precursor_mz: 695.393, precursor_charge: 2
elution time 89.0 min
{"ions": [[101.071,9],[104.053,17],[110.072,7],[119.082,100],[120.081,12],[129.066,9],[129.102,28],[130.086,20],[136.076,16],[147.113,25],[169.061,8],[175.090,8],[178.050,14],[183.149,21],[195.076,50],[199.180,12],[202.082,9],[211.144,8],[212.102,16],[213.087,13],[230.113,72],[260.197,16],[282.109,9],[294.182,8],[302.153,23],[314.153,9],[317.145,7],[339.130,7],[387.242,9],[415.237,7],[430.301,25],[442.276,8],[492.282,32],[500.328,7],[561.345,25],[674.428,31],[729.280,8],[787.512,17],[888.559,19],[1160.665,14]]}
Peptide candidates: {"TQSNATILMGLIK": 0.99}
Mods: none | Molecular formula: C60H108N16O19S | Intensity explained: 52% | Bond coverage: 9 of 12 | Protein: Damage-inducible protein DinB (BG04_3937, A0A0B6AN29) | Protein positions: 114-126 | Taxon: Priestia megaterium
Identified fragments: 101.071 = immonium Q | 104.053 = immonium M | 129.102 = y1-18 | 130.086 = y1-17 | 147.113 = y1 | 202.082 = int. SN | 212.102 = b2-18 | 213.087 = b2-17 | 230.113 = b2 | 260.197 = y2 | 302.153 = int. LMG | 317.145 = b3 | 415.237 = int. ILMG | 430.301 = y4 | 561.345 = y5 | 674.428 = y6 | 787.512 = y7 | 888.559 = y8 | 1160.665 = y11

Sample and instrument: The sample was sourced from Priestia megaterium NBRC 15308 = ATCC 14581. Experimental condition: strain: NBRC 15308 (ATCC 14581). The enzyme used for digestion was trypsin. MS/MS acquired on Q Exactive.